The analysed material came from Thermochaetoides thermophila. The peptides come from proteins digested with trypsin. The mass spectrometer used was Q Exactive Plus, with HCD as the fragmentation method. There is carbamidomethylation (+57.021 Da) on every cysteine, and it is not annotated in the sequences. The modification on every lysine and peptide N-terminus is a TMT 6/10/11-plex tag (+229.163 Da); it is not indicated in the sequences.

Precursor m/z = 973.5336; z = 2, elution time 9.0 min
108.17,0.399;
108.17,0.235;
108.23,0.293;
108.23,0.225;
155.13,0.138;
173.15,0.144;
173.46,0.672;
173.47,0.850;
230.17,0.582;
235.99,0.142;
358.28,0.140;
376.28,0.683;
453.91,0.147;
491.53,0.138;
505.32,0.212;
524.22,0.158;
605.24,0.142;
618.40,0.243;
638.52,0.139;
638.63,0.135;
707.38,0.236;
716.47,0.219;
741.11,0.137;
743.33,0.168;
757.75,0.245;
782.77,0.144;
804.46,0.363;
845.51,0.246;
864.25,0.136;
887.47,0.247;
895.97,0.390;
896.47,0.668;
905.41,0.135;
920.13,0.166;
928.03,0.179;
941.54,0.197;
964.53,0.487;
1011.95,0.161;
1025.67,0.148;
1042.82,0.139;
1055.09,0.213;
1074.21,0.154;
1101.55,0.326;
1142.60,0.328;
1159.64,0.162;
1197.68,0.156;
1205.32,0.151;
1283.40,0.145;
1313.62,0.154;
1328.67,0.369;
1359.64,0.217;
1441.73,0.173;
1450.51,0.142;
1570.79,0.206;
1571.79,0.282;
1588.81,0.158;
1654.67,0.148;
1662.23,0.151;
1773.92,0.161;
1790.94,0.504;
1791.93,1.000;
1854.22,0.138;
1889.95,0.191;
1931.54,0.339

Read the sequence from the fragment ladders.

The precursor ion at m/z 973.5336 carries charge 2+, so its neutral mass is 1945.053 Da.

Starting from water plus a proton (19.018), the y series reads from the C-terminus:
y1 376.28: +357.26 = K(+229.16)
y2 505.32: +129.04 = E
y3 618.40: +113.08 = L/I
y ion 804.46: +186.06 = a gap, perhaps W, or A + D, or E + G
y ion 1101.55: +297.09 = a gap, perhaps C(+57.02) + H
y ion 1359.64: +258.09 = tentatively E + E
Last y ion to whole peptide (MH+): 586.42 = K(+229.16) with the terminal +229.16

We read the b series from the N-terminus, starting from a proton (1.007):
b2 716.47: +715.46 = a gap, perhaps E + K(+229.16), after taking off the terminal +229.16
b3 845.51: +129.04 = E
b5 1142.60: +297.09 = a gap, perhaps C(+57.02) + H
b ion 1328.67: +186.07 = a gap, perhaps W, or A + D, or E + G
b ion 1570.79: +242.12 = a gap, perhaps E + L/I, or N + Q
Taking water and the last b ion from MH+ leaves 357.26 = K(+229.16)

The complement of y 1359.64 lies 129.04 from b 716.47: E

Putting the steps together: KEE<gap 297.09><gap 186.07>LEK. This is not a full sequence. I and L are not distinguished.

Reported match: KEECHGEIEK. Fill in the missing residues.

C[Carbamidomethyl]H accounts for the 297.09 gap (calc. 297.090).
GE accounts for the 186.07 gap (calc. 186.064).
Peptide mass: 1945.055 Da (calculated).

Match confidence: firm, 99%
Peak labels: 376.28 [y1], 505.32 [y2], 618.40 [y3], 804.46 [y5], 1101.55 [y7], 1359.64 [y9], 716.47 [b2], 845.51 [b3], 1142.60 [b5], 1328.67 [b7], 1570.79 [b9], 964.53 [precursor-H2O²⁺], 230.17 [intact tag], 1571.79 [b9 13C]